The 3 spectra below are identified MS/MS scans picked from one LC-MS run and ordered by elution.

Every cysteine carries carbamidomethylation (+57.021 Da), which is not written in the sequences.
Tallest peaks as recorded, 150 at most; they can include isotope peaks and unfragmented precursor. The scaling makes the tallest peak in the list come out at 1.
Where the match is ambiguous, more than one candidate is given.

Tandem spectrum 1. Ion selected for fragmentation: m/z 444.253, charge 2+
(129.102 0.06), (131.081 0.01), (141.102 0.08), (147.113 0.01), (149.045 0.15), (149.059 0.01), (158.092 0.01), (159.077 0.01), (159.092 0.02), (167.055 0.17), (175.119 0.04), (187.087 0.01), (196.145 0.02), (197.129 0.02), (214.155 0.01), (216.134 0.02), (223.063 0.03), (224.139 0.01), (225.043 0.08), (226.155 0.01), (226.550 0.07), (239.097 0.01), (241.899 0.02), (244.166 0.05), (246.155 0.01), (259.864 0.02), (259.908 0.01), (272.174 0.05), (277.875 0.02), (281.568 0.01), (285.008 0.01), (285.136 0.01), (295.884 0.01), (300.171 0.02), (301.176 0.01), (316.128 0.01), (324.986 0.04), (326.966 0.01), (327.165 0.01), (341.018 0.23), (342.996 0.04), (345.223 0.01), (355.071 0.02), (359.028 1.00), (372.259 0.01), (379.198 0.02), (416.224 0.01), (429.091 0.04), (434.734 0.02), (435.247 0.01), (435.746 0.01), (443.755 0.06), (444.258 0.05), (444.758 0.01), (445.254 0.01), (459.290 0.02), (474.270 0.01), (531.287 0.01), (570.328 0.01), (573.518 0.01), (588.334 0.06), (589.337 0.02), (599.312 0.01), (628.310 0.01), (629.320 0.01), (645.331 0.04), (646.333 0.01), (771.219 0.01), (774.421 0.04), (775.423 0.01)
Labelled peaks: 129.102 y1-H2O | 147.113 y1 | 159.092 imm(W) | 226.155 y2-H2O | 244.166 y2 | 272.174 a2 | 300.171 b2 | 301.176 b2 iso1 | 372.259 y3 | 379.198 y6-NH3^2 | 435.247 precursor-H2O^2 | 435.746 precursor-H2O^2 iso1 | 459.290 y4 | 570.328 y5-H2O | 588.334 y5 | 589.337 y5 iso1 | 774.421 y6 | 775.423 y6 iso1
Ranked matches:
1) LWESKPK (0.90)
Theoretical neutral mass: 886.4913 Da
Backbone bonds with an ion: 6 of 6
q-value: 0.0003
Precursor neutral mass: 886.491 Da

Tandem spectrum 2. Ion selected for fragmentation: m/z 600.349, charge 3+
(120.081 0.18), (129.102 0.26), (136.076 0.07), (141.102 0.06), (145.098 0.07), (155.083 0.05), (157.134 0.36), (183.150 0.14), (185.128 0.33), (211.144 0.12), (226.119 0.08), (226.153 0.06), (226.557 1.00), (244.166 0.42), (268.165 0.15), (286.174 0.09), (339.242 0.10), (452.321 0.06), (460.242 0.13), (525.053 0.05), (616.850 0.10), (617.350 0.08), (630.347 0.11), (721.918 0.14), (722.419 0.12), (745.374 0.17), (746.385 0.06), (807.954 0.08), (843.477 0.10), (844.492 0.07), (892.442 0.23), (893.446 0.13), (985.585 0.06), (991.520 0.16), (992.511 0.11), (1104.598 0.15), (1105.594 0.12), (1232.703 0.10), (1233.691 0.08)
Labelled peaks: 120.081 imm(F) | 129.102 y1-H2O | 157.134 a2 | 183.150 int. PI-CO | 185.128 b2 | 211.144 int. PI | 244.166 y2 | 268.165 b3-H2O | 286.174 b3 | 339.242 int. PIK | 452.321 int. PIKL | 460.242 y4 | 616.850 y11^2 | 617.350 y11^2 iso1 | 630.347 y6 | 721.918 y13^2 | 722.419 y13^2 iso1 | 745.374 y7 | 746.385 y7 iso1 | 807.954 y15^2 | 843.477 y16^2 | 892.442 y8 | 893.446 y8 iso1 | 991.520 y9 | 1104.598 y10 | 1105.594 y10 iso1 | 1232.703 y11
Ranked matches:
1) IATAPIKLVFDAVSEPK (0.99)
Theoretical neutral mass: 1798.0240 Da
Backbone bonds with an ion: 12 of 16
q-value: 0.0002
Precursor neutral mass: 1798.025 Da

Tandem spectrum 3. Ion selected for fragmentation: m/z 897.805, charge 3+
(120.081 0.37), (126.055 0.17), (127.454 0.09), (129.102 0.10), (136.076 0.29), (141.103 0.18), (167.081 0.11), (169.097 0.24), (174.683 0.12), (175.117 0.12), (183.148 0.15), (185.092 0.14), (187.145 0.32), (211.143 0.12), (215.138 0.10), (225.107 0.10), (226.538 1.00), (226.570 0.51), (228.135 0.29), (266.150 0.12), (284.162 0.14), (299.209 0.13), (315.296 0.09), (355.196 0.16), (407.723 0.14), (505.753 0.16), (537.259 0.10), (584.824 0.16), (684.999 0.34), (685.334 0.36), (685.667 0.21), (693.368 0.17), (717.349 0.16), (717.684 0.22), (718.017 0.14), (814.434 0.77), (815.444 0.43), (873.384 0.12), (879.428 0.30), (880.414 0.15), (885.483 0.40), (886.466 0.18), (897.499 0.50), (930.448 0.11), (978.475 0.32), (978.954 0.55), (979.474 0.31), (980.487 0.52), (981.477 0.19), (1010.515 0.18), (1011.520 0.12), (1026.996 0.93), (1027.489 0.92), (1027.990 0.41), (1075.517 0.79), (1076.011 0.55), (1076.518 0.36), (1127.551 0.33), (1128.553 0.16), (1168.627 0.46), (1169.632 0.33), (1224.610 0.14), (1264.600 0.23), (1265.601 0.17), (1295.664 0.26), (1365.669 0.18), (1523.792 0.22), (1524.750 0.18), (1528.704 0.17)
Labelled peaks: 120.081 imm(F) | 175.117 y1 | 187.145 a2 | 215.138 b2 | 228.135 y4-NH3^2 | 266.150 int. PSV-H2O | 284.162 int. PSV | 355.196 int. PSVA | 407.723 y8^2 | 584.824 y12^2 | 814.434 y8 | 815.444 y8 iso1 | 885.483 y9 | 1010.515 b9 | 1011.520 b9 iso1 | 1168.627 y12 | 1169.632 y12 iso1 | 1224.610 b11 | 1295.664 b12 | 1523.792 b14
Ranked matches:
1) TLPVHLSFDVDALDPSVAPSTGTPVR (0.90)
Theoretical neutral mass: 2690.3915 Da
Backbone bonds with an ion: 8 of 25
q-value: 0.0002
Precursor neutral mass: 2690.393 Da

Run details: The sample comes from Fomitopsis pinicola. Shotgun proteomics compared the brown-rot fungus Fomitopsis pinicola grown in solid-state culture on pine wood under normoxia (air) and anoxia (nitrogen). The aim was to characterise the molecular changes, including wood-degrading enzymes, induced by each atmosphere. Protease: trypsin. Source instrument: Orbitrap Exploris 480.